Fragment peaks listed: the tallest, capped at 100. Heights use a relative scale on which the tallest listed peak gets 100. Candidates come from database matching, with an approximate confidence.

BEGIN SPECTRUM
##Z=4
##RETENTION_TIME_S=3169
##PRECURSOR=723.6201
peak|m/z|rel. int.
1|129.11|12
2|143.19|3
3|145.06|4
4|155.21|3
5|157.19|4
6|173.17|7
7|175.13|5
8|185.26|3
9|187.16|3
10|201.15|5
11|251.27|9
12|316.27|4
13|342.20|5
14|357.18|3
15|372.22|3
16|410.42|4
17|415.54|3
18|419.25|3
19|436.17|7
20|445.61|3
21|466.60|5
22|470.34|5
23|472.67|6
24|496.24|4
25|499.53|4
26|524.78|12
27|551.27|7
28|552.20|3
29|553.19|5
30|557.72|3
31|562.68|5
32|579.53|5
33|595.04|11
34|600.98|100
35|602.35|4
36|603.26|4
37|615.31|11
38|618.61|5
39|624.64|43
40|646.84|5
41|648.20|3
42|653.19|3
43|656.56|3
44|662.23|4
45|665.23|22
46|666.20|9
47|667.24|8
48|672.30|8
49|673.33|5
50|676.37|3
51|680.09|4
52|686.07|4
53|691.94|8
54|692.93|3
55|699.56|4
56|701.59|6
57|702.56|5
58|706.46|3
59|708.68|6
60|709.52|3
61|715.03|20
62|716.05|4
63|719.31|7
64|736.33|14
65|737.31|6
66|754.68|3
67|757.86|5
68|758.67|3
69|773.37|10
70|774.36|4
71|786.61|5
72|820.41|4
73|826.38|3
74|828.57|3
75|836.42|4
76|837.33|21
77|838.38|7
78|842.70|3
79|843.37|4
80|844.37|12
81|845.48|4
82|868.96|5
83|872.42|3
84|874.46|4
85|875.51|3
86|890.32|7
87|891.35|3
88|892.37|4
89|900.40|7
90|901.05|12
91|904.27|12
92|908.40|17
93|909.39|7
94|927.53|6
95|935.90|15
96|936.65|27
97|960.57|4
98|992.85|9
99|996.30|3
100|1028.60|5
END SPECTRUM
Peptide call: KNVKPVHQM[+15.9949]LHSVGLDALATANDM[+15.9949]NR [99%]
PTMs: oxidation on M9 and oxidation on M24
Elemental formula: C121H203N39O39S2
Theoretical neutral mass: 2890.4542 Da
Error: -1.0 ppm
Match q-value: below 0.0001
Residues whose order the peaks leave open: K1-V3, P5-G14, L15-D16, M24-N25
Labelled peaks: 600.98: b16^3; 624.64: b17^3; 665.23: y5; 837.33: y7; 908.40: y8; 935.90: b17^2; 736.33: y6; 524.78: b14^3; 773.37: y15-H2O^2; 666.20: y5+i; 992.85: b18^2; 551.27: y4; 838.38: y7+i; 436.17: y3; 909.39: y8+i; 737.31: y6+i; 470.34: b4; 342.20: b3; 175.13: y1; 552.20: y4+i

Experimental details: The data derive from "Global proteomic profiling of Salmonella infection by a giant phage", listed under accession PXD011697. Protease: trypsin. Data were collected on Orbitrap Fusion Lumos. Fragment masses are of low resolution, good to about 0.5 m/z.